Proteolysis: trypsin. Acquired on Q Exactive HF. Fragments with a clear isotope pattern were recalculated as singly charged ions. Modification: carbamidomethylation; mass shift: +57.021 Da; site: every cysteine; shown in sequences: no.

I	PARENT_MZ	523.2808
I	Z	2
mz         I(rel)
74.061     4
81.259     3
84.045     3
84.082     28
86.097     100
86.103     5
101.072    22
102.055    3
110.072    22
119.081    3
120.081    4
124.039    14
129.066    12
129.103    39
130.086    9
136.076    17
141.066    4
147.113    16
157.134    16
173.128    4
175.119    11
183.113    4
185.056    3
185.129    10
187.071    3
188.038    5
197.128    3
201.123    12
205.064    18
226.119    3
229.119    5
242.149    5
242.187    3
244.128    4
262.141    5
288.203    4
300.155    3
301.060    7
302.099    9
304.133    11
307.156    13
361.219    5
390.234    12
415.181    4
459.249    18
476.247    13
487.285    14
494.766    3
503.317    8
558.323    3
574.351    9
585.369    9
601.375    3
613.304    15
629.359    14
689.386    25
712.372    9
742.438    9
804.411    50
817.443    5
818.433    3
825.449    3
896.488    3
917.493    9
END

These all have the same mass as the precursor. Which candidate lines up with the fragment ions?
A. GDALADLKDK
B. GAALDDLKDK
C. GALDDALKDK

C fits best. How many b and y ions match? 6 for A, 8 for B and 12 for C.

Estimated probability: 0.99
Fragment ions: immonium L/I (86.10), y7 (804.41), y1-H2O (129.10), immonium K-NH3 (84.08), y6 (689.39), a2 (101.07), y8^2 (459.25), internal-AL-CO (157.13), y1 (147.11), y3 (390.23), internal-LD-CO (201.12), b2 (129.07), internal-AL (185.13), internal-DDA (302.10), y8 (917.49), y5 (574.35), y1-NH3 (130.09), y4 (503.32), internal-LD (229.12), y2 (262.14), b3 (242.15), internal-ALDD (415.18), y2-H2O (244.13), y9^2 (494.77), internal-LK (242.19), internal-ALD (300.16), internal-DA (187.07)